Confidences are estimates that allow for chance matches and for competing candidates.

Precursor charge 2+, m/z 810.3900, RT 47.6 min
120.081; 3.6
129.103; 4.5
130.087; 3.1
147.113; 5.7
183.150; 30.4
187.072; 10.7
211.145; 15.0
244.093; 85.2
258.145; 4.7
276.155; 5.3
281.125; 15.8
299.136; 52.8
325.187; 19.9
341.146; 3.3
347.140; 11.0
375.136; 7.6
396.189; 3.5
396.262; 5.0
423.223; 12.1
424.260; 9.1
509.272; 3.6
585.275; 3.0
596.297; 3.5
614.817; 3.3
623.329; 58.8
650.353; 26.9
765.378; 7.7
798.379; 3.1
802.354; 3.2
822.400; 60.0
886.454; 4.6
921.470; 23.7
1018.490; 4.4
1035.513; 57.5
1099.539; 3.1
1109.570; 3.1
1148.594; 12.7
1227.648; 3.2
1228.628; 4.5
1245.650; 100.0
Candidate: ADGMPINVGDGGLFEK
Est. probability: 0.99
Error: -0.4 ppm; Explained intensity: 84%; Backbone bonds with an ion: 12 of 15; Observed mass: 1618.765 Da; Order taken from the database: A1-D2, G11-L13
Annotated peaks:
m/z 120.081: imm F
m/z 129.103: y1-H2O
m/z 130.087: y1-NH3
m/z 147.113: y1
m/z 183.150: int. PI-CO
m/z 187.072: b2
m/z 211.145: int. PI
m/z 244.093: b3
m/z 258.145: y2-H2O
m/z 276.155: y2
m/z 325.187: int. PIN
m/z 347.140: a4
m/z 375.136: b4
m/z 423.223: y3
m/z 585.275: b6
m/z 614.817: y12-NH3^2
m/z 623.329: y12^2
m/z 650.353: y6
m/z 765.378: y7
m/z 798.379: b8
m/z 822.400: y8
m/z 921.470: y9
m/z 1018.490: y10-NH3
m/z 1035.513: y10
m/z 1148.594: y11
m/z 1227.648: y12-H2O
m/z 1228.628: y12-NH3
m/z 1245.650: y12

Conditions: Source species: Homo sapiens. Spectra were acquired by HCD fragmentation.